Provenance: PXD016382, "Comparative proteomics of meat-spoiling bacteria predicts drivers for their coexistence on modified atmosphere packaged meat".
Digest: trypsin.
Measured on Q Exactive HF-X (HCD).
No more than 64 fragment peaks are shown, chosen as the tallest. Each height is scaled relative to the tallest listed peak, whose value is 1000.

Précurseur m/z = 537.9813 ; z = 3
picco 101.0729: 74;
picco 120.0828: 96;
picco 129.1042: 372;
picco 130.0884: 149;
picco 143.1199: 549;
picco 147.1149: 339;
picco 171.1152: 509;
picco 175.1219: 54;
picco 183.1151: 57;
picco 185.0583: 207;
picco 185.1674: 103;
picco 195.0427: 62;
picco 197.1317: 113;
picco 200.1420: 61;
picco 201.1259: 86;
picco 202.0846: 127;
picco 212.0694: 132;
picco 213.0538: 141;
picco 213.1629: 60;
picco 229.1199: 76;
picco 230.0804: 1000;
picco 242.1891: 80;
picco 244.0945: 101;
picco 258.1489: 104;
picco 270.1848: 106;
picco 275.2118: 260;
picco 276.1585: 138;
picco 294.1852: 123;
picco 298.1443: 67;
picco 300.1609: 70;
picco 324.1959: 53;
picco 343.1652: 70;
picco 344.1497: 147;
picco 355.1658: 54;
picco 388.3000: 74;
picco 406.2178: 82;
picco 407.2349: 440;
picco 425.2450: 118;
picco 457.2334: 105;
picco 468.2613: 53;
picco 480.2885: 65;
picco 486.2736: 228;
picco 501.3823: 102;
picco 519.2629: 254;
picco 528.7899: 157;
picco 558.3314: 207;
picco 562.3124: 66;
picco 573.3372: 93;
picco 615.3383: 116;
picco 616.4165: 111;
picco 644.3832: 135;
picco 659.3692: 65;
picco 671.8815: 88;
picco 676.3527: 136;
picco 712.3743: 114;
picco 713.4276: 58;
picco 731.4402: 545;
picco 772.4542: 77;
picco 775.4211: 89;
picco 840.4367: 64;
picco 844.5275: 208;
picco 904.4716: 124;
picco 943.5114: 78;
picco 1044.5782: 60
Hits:
1. VAVIGQTGNLTPADKK | near certain, 99%
Elemental formula: C70H122N20O23 | Monoisotopic mass: 1610.8992 Da | Explained intensity: 32% | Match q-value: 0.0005 | Measured neutral mass: 1610.922 Da | Residues the ladder does not order: V1-A2, G5-Q6, G8-N9, P12-D14
Annotation:
- a2, 143.1199
- b2, 171.1152
- y1-H2O, 129.1042
- y1, 147.1149
- y2, 275.2118
- y5, 558.3314
- y1-NH3, 130.0884
- y12²⁺, 615.3383
- b3, 270.1848
- y13²⁺, 671.8815
- a3, 242.1891
- y9, 943.5114
- y7, 772.4542
- Q immonium, 101.0729
- y6, 659.3692
- y10, 1044.5782